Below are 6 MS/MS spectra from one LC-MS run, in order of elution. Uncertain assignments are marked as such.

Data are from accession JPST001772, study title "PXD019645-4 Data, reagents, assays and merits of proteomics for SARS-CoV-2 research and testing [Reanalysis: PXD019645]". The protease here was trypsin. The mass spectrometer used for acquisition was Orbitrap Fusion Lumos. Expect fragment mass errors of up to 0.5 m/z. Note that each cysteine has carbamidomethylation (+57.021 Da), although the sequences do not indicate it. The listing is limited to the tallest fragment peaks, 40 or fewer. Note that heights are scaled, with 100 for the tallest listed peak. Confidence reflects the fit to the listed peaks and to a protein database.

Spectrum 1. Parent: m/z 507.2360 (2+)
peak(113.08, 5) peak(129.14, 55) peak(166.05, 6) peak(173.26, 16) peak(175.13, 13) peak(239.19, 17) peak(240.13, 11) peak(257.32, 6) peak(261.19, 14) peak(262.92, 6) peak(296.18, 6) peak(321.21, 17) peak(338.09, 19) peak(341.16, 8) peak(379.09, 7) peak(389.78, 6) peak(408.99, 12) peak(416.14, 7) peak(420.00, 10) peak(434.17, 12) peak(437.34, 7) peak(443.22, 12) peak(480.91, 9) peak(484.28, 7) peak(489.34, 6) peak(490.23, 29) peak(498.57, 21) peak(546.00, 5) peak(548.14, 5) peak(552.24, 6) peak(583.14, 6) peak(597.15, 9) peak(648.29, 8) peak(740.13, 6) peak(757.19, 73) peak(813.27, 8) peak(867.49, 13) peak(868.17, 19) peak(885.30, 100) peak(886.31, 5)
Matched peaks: 175.13 (y1), 239.19 (b2-H2O), 338.09 (y2), 379.09 (y5²⁺), 420.00 (b6²⁺ or y3-NH3), 437.34 (y3), 443.22 (y6²⁺), 597.15 (y4), 740.13 (y5-NH3), 757.19 (y5), 868.17 (y6-NH3), 885.30 (y6), 886.31 (y6 M+1)
Ranked matches:
- KQCCVYR | high
Calculated monoisotopic mass: 1012.4583 Da
Order taken from the database: none

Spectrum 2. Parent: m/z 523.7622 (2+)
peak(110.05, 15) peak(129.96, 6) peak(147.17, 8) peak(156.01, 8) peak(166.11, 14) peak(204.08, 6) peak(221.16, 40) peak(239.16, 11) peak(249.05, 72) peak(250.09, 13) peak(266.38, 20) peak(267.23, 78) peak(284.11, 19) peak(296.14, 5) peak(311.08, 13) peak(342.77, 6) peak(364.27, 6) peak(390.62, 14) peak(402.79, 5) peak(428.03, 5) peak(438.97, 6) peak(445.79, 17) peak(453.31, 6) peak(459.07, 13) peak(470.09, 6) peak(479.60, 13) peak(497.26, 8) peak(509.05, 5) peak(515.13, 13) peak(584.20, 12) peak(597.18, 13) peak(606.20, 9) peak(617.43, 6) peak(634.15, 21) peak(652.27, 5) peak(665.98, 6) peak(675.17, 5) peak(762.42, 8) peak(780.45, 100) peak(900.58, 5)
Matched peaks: 110.05 (imm(H)), 129.96 (y1-NH3), 147.17 (y1), 239.16 (a2), 249.05 (b2-H2O), 267.23 (b2), 284.11 (y2), 364.27 (b3), 390.62 (y6²⁺), 453.31 (y3-NH3), 470.09 (y3), 515.13 (parent-H2O²⁺), 584.20 (y4), 762.42 (y6-H2O), 780.45 (y6)
Ranked matches:
- EHPVNWHK | high
Calculated monoisotopic mass: 1045.5094 Da
Order taken from the database: E1-H2

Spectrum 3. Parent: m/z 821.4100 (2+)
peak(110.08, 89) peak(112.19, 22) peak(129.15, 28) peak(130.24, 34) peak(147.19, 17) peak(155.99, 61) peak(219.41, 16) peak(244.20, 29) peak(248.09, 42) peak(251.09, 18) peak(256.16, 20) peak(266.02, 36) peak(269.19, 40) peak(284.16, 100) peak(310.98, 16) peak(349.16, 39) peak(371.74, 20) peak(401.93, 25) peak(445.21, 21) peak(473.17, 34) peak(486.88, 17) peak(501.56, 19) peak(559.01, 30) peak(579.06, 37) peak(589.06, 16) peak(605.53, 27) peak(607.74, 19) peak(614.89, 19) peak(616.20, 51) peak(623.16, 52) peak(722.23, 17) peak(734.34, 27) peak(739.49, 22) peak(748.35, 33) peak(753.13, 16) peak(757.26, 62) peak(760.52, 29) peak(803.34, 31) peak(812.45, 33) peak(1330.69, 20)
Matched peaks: 110.08 (imm(H)), 129.15 (a1 or y1-H2O), 147.19 (y1), 266.02 (y2-H2O), 284.16 (y2), 473.17 (b9²⁺), 616.20 (b5), 734.34 (y14-H2O²⁺), 748.35 (b14²⁺), 760.52 (b7), 812.45 (parent-H2O²⁺), 1330.69 (a13)
Ranked matches:
- RGCLEGSQGTQALHK | high
Calculated monoisotopic mass: 1640.8053 Da
Order taken from the database: R1-E5, G6-S7, Q8-G9, T10-L13

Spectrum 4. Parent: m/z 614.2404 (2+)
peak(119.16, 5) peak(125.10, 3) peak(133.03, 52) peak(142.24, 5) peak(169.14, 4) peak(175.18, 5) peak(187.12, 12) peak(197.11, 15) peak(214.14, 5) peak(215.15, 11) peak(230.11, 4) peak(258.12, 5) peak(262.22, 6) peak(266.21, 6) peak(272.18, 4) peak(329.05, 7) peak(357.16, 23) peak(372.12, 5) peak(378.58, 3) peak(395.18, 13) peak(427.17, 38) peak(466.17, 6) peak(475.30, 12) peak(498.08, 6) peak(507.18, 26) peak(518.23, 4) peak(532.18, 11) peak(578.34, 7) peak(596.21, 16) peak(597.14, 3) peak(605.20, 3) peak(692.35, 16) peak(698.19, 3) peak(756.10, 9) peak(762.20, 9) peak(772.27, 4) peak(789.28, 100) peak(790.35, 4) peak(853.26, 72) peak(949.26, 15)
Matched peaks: 175.18 (y1), 187.12 (a2), 197.11 (b2-H2O), 215.15 (b2), 357.16 (b3-H2O), 378.58 (y5²⁺), 427.17 (y6²⁺), 507.18 (y7²⁺), 596.21 (y4), 597.14 (y4 M+1), 605.20 (parent-H2O²⁺), 756.10 (y5), 853.26 (y6)
Ranked matches:
- LTCPCCNM(+15.99)R | high
Calculated monoisotopic mass: 1226.4665 Da
Order taken from the database: L1-T2, C6-M8

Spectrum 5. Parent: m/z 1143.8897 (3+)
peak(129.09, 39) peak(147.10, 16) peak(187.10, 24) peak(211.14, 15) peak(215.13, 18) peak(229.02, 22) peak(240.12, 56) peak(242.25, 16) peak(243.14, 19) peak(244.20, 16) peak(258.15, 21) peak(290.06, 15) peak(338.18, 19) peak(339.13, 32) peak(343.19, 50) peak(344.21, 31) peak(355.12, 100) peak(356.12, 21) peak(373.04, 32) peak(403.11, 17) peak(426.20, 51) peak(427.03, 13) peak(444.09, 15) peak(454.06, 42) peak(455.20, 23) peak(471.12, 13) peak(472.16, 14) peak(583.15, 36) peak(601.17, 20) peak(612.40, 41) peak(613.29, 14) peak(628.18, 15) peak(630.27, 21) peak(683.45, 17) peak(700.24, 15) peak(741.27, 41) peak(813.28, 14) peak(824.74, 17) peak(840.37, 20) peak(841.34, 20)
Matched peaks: 129.09 (y1-H2O), 147.10 (y1), 258.15 (b2), 343.19 (y3), 355.12 (b3-H2O), 373.04 (b3), 472.16 (b4), 583.15 (b5-H2O or y16³⁺), 601.17 (b5), 612.40 (y5), 613.29 (y5 M+1), 700.24 (b6), 813.28 (b7)
Ranked matches:
- EQDVEVLEPLKCELVSGESTGNCEDRLPVK | fairly high
Calculated monoisotopic mass: 3428.6440 Da
Order taken from the database: E1-Q2, E8-D25, R26-L27, P28-V29

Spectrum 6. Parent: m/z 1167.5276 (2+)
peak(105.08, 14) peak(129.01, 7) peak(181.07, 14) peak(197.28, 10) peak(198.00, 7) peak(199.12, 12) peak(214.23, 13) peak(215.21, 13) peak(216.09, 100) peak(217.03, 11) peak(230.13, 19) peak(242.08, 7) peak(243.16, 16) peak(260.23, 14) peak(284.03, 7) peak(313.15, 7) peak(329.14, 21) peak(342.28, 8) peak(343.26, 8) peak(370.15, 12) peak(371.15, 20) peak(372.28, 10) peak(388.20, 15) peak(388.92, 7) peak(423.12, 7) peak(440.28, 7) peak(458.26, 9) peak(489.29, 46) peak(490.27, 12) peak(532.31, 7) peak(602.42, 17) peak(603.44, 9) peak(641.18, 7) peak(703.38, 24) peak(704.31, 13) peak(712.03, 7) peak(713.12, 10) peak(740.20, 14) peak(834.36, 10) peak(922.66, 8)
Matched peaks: 129.01 (y1-H2O), 198.00 (b2-H2O), 199.12 (b2-NH3), 216.09 (b2), 242.08 (y2-H2O), 243.16 (y2-NH3), 260.23 (y2), 329.14 (b3), 370.15 (y3-H2O), 371.15 (y3-NH3), 388.20 (y3), 440.28 (b4-H2O), 458.26 (b4), 489.29 (y4), 490.27 (y4 M+1), 602.42 (y5), 703.38 (y6), 704.31 (y6 M+1), 834.36 (y7)
Ranked matches:
- SQIEETDNM(+15.99)DFSSMTLTQIK | medium
- SQIEETDNMDFSSM(+15.99)TLTQIK | very low
Positional isomers that this scan does not fully resolve.